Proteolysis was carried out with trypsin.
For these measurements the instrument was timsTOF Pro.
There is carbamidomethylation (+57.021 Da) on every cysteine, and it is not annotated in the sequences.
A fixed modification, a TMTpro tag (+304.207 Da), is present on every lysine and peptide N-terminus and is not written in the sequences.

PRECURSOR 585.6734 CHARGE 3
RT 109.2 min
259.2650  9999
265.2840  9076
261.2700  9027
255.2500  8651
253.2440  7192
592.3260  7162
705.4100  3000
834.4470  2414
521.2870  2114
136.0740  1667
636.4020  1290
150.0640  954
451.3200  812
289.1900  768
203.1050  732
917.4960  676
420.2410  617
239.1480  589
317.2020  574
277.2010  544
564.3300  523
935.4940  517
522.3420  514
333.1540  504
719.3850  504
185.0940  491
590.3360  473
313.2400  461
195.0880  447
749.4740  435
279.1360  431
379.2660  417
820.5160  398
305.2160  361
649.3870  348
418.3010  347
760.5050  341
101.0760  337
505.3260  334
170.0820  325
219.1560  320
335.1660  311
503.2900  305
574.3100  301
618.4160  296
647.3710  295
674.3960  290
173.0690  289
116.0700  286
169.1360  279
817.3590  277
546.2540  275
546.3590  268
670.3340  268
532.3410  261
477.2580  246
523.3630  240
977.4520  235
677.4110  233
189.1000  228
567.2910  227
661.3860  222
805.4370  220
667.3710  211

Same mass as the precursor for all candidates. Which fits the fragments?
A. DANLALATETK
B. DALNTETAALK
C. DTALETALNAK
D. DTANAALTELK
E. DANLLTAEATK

DTALETALNAK, choice C. b and y ions matched in the spectrum: 2 for A, 2 for B, 10 for C, 4 for D and 2 for E.

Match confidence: secure, 99%
Peak annotations: 305.2160 tag ion; 420.2410 b1; 451.3200 y1; 505.3260 y2-17; 521.2870 b2; 564.3300 a3; 574.3100 b3-18; 592.3260 b3; 636.4020 y3; 677.4110 a4; 705.4100 b4; 749.4740 y4; 820.5160 y5; 834.4470 b5; 917.4960 b6-18; 935.4940 b6